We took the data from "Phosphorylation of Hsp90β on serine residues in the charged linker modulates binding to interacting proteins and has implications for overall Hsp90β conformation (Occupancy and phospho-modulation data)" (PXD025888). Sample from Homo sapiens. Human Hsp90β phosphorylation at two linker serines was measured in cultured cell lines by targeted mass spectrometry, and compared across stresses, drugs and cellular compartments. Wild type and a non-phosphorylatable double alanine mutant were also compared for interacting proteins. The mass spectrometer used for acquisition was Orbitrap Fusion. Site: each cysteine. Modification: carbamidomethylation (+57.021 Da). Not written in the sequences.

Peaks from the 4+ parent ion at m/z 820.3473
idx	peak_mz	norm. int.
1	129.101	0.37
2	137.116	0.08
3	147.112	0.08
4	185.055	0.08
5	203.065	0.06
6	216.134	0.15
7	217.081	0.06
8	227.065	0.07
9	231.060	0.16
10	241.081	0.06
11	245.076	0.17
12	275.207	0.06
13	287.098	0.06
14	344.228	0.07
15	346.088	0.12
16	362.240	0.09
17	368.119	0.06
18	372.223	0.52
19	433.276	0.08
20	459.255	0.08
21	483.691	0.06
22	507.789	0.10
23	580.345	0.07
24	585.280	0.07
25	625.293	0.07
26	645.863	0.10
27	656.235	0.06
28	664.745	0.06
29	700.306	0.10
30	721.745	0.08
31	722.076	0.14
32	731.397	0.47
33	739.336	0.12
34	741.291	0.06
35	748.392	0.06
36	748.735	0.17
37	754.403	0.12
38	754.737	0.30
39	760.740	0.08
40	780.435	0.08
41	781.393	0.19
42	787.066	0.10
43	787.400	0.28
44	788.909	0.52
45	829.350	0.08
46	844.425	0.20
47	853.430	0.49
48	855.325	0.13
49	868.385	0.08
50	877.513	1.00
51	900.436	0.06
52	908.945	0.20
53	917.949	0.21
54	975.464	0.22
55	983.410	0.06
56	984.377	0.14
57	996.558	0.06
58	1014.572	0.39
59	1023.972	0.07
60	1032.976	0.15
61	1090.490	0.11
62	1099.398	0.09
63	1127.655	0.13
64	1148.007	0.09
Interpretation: KSGVSS(+79.97)DNEDDDDEEDGNYLHPSLFASKK
Reliability: more likely than not
Runners-up: KSGVS(+79.97)SDNEDDDDEEDGNYLHPSLFASKK (less likely)
Protein's organism: Homo sapiens
Observed mass: 3277.360 Da
Marked peaks under the best match: y1-H2O = 129.101 | y1 = 147.112 | DD-CO internal = 203.065 | b2 = 216.134 | ED-CO internal = 217.081 | ED-H2O internal = 227.065 | DD internal = 231.060 | ED internal = 245.076 | y2 = 275.207 | DGN internal = 287.098 | y3-H2O = 344.228 | DDD internal = 346.088 | y3 = 362.240 | b4 = 372.223 | y4 = 433.276 | b5 = 459.255 | y9(2+) = 507.789 | y5 = 580.345 | y11(2+) = 645.863 | y13(2+) = 731.397 | y14(2+) = 788.909 | y15-H2O(2+) = 844.425 | y15(2+) = 853.430 | b8 = 855.325 | y8 = 877.513 | y16-H2O(2+) = 908.945 | y16(2+) = 917.949 | y17(2+) = 975.464 | y9-H2O = 996.558 | y9 = 1014.572 | y18-H2O(2+) = 1023.972 | y18(2+) = 1032.976 | y19(2+) = 1090.490 | b10 = 1099.398 | y10 = 1127.655 | y20(2+) = 1148.007